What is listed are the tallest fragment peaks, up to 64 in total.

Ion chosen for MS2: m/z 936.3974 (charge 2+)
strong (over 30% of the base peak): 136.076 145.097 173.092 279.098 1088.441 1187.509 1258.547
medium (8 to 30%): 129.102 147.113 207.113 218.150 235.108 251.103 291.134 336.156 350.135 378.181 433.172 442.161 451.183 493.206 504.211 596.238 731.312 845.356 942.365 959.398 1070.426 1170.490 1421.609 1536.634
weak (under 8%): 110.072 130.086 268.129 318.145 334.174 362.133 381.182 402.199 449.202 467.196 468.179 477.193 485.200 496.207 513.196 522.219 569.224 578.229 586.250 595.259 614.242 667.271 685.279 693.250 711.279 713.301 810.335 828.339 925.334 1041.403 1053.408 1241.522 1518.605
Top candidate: TAYDYAVENNHTDC(cam)AK [99%]
Modified residues: carbamidomethylation on C14
Molecular formula: C78H114N22O30S
Calculated mass: 1870.7792 Da
Precursor error: +0.6 ppm
Share of listed intensity explained: 88%
Cleavages seen: 13 of 15
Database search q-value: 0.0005
Precursor neutral mass: 1870.780 Da
Fragment assignments:
110.072 imm(H)
129.102 y1-H2O
130.086 y1-NH3
136.076 imm(Y)
145.097 a2
147.113 y1
173.092 b2
207.113 internal-AY-CO
218.150 y2
235.108 internal-AY
251.103 internal-YD-CO
279.098 internal-YD
318.145 b3-H2O
334.174 internal-YAV
336.156 b3
350.135 internal-AYD
378.181 y3
433.172 b4-H2O
442.161 internal-YDY
449.202 internal-DYAV
451.183 b4
467.196 internal-NNHT
468.179 internal-NHTD
493.206 y4
513.196 internal-AYDY
586.250 a5
596.238 b5-H2O
614.242 b5
667.271 b6-H2O
685.279 b6
713.301 y6-H2O
731.312 y6
845.356 y7
942.365 y8-NH3
959.398 y8
1070.426 y9-H2O
1088.441 y9
1170.490 y10-NH3
1187.509 y10
1241.522 y11-NH3
1258.547 y11
1421.609 y12
1536.634 y13

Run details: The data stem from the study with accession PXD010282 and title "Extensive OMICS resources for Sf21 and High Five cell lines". Organisms in this study: Spodoptera frugiperda and Trichoplusia ni. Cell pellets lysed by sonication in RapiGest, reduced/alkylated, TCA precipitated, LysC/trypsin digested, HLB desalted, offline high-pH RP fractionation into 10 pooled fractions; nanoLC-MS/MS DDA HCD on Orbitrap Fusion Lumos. Sample details: strain: Sf21; material: cells; extract: tryptic peptides, high pH reversed-phase prefractionated; method: MaxQuant Andromeda peak list, HCD FTMS. The protease used was trypsin. Where isotope peaks gave a fragment's charge, it was converted to its singly charged m/z.